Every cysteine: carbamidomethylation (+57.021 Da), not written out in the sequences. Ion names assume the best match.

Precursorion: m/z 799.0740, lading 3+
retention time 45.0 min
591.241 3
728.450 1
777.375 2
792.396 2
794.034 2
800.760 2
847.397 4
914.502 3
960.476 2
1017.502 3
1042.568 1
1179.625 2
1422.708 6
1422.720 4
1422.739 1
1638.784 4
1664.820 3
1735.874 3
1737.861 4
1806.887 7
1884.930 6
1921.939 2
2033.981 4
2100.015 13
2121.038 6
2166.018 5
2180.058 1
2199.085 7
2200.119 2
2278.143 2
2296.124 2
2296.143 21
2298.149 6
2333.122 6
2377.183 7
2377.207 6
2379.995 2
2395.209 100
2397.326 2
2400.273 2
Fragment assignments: 728.45 -> y(6) | 914.50 -> y(8) | 1042.57 -> y(9) | 1179.63 -> y(10) | 1422.71 -> y(13) | 1638.78 -> y(15) | 1737.86 -> y(16) | 1884.93 -> y(17) | 2100.02 -> y(19) | 2199.09 -> y(20) | 2278.14 -> y(21)-H2O | 2296.12 -> y(21) | 2395.21 -> parent
Candidate peptides: {"VPVSQFVTDAGDHQADILNNVR": "high"}
Modified residues: none
Theoretical neutral mass: 2394.1928 Da
Matched intensity: 58%
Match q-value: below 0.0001
Precursor neutral mass: 2394.200 Da
Order taken from the database: S4-Q5, T8-D9, A10-D12, A15-D16, I17-R22

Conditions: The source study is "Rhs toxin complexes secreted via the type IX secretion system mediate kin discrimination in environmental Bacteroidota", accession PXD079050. The sample is from Chryseobacterium nematophagum. Recorded for this sample: material: culture supernatant (secreted proteins); time: overnight culture; extract: TCA precipitation. Digestion was done with trypsin. Instrument = timsTOF HT.